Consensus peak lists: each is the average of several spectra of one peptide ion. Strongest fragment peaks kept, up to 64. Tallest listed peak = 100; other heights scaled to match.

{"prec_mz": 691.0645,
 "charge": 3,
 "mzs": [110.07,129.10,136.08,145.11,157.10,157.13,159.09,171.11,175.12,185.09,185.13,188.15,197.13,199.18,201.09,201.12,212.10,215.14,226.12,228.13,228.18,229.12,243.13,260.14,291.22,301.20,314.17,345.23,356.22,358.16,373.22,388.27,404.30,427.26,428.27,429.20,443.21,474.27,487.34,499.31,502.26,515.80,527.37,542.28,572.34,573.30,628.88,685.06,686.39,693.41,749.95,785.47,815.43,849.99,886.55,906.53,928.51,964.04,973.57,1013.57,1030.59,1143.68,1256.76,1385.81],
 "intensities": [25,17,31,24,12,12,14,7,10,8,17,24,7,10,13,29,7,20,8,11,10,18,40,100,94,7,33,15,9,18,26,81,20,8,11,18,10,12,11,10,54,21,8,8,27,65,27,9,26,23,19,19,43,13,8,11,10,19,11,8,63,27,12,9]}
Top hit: (+144.10)-DIEALELIGSGWRVPK(+144.10) (99%)
Modified residues: an iTRAQ 4-plex tag on the N-terminus and an iTRAQ 4-plex tag on K16
Formula: C89[13C]6H155N23[15N]2O26
Bond coverage: 13 of 15
Residues whose order the peaks leave open: G11-R13
Identified fragments: {"291.22": "y1", "388.27": "y2", "487.34": "y3", "886.55": "y6", "973.57": "y7", "1030.59": "y8", "515.80": "y8(2+)", "1143.68": "y9", "572.34": "y9(2+)", "1256.76": "y10", "628.88": "y10(2+)", "1385.81": "y11", "693.41": "y11(2+)", "749.95": "y12(2+)", "785.47": "y13(2+)", "849.99": "y14(2+)", "906.53": "y15(2+)", "260.14": "b1", "373.22": "b2", "502.26": "b3", "573.30": "b4", "686.39": "b5", "815.43": "b6", "928.51": "b7", "1013.57": "y8-NH3", "345.23": "a2", "474.27": "a3", "685.06": "prec-H2O(3+)", "157.13": "int(AL-CO)", "171.11": "int(IG)", "185.13": "int(AL)", "197.13": "int(VP)", "201.09": "int(EA)", "215.14": "int(IE-CO)", "243.13": "int(IE)", "314.17": "int(IEA)", "356.22": "int(LEL)", "427.26": "int(IEAL)", "443.21": "int(EALE)", "159.09": "imm(W)", "145.11": "tag ion"}

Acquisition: The sample was obtained from Plasmodium falciparum. Fragmentation = HCD.